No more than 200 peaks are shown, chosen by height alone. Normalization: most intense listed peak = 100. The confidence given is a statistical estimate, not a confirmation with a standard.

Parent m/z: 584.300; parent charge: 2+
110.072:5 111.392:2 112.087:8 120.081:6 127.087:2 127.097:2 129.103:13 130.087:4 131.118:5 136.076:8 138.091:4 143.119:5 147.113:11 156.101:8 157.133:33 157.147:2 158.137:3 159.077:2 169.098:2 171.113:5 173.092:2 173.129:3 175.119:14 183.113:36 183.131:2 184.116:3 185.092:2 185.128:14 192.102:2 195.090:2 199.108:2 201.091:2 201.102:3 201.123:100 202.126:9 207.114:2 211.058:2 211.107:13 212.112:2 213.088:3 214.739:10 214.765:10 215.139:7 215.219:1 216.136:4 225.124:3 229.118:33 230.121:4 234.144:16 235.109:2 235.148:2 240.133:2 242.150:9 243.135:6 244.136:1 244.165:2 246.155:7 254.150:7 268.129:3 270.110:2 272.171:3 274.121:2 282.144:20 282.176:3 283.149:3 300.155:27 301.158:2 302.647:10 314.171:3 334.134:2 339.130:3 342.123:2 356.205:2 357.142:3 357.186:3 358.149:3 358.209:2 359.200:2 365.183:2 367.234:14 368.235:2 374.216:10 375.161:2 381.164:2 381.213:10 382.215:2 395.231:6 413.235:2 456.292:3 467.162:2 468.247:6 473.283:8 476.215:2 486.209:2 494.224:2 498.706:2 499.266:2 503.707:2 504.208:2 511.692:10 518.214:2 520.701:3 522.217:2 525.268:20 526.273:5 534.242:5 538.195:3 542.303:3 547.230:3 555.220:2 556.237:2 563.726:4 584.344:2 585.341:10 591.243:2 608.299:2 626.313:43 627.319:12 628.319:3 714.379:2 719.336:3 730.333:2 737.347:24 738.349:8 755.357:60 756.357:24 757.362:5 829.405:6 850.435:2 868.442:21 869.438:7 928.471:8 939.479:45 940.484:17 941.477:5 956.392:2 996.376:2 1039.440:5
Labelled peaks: a2+ (201.123), y7+ (755.357), y9+ (939.479), y6+ (626.313), AI-CO internal (157.133), b2+ (229.118), b3+ (300.155), y7+ M+1 (756.357), y7-H2O+ (737.347), y8+ (868.442), y5+ (525.268), b3-H2O+ (282.144), y9+ M+1 (940.484), y2+ (234.144), AI internal (185.128), y1-H2O+ (129.103), b2-H2O+ (211.107), y6+ M+1 (627.319), y1+ (147.113), y3+ (381.213), a2+ M+1 (202.126), y7-H2O+ M+1 (738.349), IE-CO internal (215.139), y8+ M+1 (869.438), y4+ (468.247), Imm-F (120.081), IE internal (243.135), b4-H2O+ (395.231), y7+ M+2 (757.362), y5+ M+1 (526.273), VA-CO internal (143.119), VA internal (171.113), y1-NH3+ (130.087), y2-H2O+ (216.136), b2+ M+1 (230.121), y6+ M+2 (628.319), IE-H2O internal (225.124), AIE internal (314.171), b3-H2O+ M+1 (283.149), AI-CO internal M+1 (158.137), y6-H2O+ (608.299), y3+ M+1 (382.215), b3+ M+1 (301.158), TG internal (159.077), SF-CO internal (207.114), y8-H2O+ (850.435), b4+ (413.235), SF internal (235.109), b2-H2O+ M+1 (212.112), y2+ M+1 (235.148), IE internal M+1 (244.136)
Sequence: EVAIETGSFSK
Assignment confidence: 0.99
Could also be: none
Formula: C51H82N12O19
Monoisotopic mass: 1166.5819 Da
Matched intensity: 65%
Bonds covered: 9 of 10
Protein's organism: Brachypodium distachyon
Precursor neutral mass: 1166.585 Da

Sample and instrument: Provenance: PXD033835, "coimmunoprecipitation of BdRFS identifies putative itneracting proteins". The sample was prepared from Brachypodium distachyon. The study looks for proteins that interact with the Brachypodium distachyon Regulator of Stress and Flowering protein (BdRFS) in healthy leaf tissue. An N-terminally His-SUMO-tagged BdRFS, truncated by its first 45 residues to make it soluble, was used as bait for co-immunoprecipitation, and the eluted proteins were identified by LC-MS/MS. Conditions of this sample: material: leaf; health: healthy; extract: co-immunoprecipitation eluate, in-gel trypsin digest. Enzymatic digestion was performed using trypsin. For these measurements the instrument was Q Exactive HF and fragmentation was done by HCD.